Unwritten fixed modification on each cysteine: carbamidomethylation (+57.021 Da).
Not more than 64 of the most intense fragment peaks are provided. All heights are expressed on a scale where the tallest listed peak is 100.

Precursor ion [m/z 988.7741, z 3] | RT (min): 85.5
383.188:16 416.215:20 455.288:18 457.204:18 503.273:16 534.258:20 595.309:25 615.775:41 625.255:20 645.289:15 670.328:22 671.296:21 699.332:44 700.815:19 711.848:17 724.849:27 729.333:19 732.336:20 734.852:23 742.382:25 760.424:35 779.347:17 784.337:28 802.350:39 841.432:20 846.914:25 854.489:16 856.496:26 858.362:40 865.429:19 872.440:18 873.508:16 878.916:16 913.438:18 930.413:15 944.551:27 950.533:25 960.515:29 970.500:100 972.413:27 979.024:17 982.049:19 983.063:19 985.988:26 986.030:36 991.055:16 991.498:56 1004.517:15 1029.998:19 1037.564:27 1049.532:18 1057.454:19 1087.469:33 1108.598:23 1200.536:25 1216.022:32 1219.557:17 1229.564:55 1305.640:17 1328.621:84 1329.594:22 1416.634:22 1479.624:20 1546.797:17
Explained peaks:
  1328.621 b13
  1229.564 b12
  802.350 b7
  1087.469 b10
  784.337 b7-H2O
  534.258 y5
  779.347 y7
Top candidate: EVEDSELADVAAVSAGNNDEIGNMIAEAM 0.60
Neutral mass: 2963.300 Da

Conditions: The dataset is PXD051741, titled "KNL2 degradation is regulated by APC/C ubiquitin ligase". The origin of the sample is Arabidopsis thaliana. The sample: extract: IgG bead affinity purification, in-gel tryptic digest. Peptides were produced with trypsin as the protease. For these measurements the instrument was maXis.